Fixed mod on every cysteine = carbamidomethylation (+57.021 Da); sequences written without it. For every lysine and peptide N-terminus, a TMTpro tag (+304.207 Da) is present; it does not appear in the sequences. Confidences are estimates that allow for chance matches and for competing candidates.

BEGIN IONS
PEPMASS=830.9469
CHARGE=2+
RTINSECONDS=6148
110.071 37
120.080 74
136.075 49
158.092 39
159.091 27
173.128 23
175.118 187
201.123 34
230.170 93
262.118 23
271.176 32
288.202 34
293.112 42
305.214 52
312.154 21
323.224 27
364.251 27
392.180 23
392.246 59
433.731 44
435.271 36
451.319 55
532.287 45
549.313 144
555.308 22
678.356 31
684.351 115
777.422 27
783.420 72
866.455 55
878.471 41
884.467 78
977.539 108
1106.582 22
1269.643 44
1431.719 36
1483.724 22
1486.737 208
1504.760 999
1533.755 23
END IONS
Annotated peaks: 120.080 is imm F, 136.075 is imm Y, 158.092 is y1-NH3, 173.128 is int VT-CO, 175.118 is y1, 201.123 is int VT, 262.118 is int NF, 271.176 is y2-NH3, 288.202 is y2, 293.112 is int YE, 305.214 is whole tag, 364.251 is a1, 392.180 is int YEV, 392.246 is b1, 435.271 is y3, 532.287 is y4-NH3, 549.313 is y4, 555.308 is b2, 678.356 is y5, 684.351 is b3, 777.422 is y6, 783.420 is b4, 866.455 is b5-H2O, 878.471 is y7, 884.467 is b5, 977.539 is y8, 1106.582 is y9, 1269.643 is y10
ID: SYEVTVENFLR
Probability correct: 99%
Elemental formula: C69[13C]7H118N16[15N]2O23; Monoisotopic mass: 1659.8793 Da; Backbone bonds with an ion: 10 of 10; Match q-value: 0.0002; Source protein: GPI-anchor transamidase (Pigk, Q9CXY9); Protein positions: 123-133

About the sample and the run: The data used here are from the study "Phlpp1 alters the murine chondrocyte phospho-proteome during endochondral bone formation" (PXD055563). The sample originates from Mus musculus. Sample conditions: material: chondrocytes; extract: total protein (unenriched); fraction: 03. Peptides were generated by digestion with trypsin. Instrument used: Orbitrap Fusion Lumos.